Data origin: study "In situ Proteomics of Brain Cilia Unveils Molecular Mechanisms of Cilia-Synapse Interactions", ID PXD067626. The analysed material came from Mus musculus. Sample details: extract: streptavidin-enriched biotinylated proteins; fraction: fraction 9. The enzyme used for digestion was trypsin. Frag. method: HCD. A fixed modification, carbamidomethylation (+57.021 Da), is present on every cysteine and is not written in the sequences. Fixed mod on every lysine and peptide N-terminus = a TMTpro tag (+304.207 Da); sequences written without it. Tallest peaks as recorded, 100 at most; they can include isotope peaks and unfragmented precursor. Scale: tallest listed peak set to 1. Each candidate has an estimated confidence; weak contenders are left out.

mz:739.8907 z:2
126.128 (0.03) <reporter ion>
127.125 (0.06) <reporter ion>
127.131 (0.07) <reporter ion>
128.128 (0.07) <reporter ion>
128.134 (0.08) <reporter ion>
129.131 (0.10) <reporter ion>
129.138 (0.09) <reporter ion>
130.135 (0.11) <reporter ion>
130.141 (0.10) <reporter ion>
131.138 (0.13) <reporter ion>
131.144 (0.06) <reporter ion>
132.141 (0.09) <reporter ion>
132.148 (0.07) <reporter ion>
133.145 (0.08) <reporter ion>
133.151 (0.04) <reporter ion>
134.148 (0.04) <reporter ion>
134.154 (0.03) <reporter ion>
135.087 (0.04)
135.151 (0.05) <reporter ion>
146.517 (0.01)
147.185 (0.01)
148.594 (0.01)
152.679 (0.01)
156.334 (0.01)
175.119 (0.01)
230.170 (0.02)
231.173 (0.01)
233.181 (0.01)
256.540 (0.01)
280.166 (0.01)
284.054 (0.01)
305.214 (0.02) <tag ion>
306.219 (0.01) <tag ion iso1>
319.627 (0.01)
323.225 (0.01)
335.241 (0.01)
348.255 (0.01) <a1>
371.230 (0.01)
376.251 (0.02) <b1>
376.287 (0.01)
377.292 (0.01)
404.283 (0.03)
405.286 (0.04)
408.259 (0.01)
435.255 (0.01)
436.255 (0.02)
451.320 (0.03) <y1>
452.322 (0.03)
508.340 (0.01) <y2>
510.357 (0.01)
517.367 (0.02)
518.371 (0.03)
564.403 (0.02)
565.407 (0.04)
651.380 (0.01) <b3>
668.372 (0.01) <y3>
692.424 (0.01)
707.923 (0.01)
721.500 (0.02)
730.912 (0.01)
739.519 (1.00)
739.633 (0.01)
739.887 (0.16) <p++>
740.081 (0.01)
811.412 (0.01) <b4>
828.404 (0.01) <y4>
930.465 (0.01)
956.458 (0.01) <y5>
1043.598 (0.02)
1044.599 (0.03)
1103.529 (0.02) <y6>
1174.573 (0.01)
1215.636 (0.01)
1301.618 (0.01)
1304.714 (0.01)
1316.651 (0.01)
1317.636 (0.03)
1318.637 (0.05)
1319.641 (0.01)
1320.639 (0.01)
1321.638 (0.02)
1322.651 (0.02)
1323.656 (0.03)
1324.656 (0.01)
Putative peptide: AFQCCGK
ID confidence: 99%
Calculated monoisotopic mass: 1477.7667 Da; Precursor mass error: +0.1 ppm; Explained intensity: 48%; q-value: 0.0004; Protein match: Tetraspanin-2 (Tspan2, Q922J6); Residues: 148-154; Taxon: Mus musculus; Precursor neutral mass: 1477.767 Da; Order taken from the database: none